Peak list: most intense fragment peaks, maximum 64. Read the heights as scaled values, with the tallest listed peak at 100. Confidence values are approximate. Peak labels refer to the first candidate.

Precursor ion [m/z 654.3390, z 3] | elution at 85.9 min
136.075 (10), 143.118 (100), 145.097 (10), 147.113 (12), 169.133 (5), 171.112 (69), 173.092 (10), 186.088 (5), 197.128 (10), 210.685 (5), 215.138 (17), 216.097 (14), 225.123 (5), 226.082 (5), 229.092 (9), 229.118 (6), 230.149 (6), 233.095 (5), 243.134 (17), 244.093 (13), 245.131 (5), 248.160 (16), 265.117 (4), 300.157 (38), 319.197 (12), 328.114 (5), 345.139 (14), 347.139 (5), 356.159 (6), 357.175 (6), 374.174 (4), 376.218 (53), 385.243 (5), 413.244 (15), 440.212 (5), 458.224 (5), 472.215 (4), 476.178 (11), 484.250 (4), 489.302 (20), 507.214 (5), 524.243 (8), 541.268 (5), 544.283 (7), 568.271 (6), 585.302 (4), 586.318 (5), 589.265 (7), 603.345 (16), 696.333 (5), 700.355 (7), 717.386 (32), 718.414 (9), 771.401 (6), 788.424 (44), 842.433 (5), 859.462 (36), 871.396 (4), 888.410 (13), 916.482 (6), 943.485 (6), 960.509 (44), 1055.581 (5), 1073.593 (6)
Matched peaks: 147.113 = y1; 248.160 = y2; 319.197 = y3; 376.218 = y4; 489.302 = y5; 603.345 = y6; 717.386 = y7; 788.424 = y8; 859.462 = y9; 960.509 = y10; 1073.593 = y11; 171.112 = b2; 300.157 = b3; 544.283 = b5; 888.410 = b8; 230.149 = y2-H2O; 586.318 = y6-NH3; 700.355 = y7-NH3; 771.401 = y8-NH3; 842.433 = y9-NH3; 943.485 = y10-NH3; 1055.581 = y11-H2O; 143.118 = a2; 145.097 = internal TA-CO; 173.092 = internal TA; 186.088 = internal AN; 197.128 = internal LT-H2O; 215.138 = internal LT; 216.097 = internal TN; 225.123 = internal EL-H2O; 226.082 = internal NE-H2O; 229.092 = internal NN; 229.118 = internal VE; 233.095 = internal MT; 243.134 = internal EL; 244.093 = internal NE; 245.131 = internal LM; 345.139 = internal TNE; 347.139 = internal MTN; 357.175 = internal NEL; 374.174 = internal ELM; 458.224 = internal TNEL; 476.178 = internal MTNE
Likeliest peptide: AVELMTNELTAANNIGATK
Reliability: 0.99
PTMs: none | Mass error: +0.8 ppm | Intensity explained: 85% | Backbone bonds with an ion: 14 of 18 | Neutral mass: 1959.995 Da | Residues whose order the peaks leave open: A1-V2, L4-M5, T6-E8

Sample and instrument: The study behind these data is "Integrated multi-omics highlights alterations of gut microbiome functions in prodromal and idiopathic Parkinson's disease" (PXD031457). Recorded for this sample: organism: human gut metagenome; material: feces. Proteins were cut into peptides with trypsin. Note that the instrument was Q Exactive HF.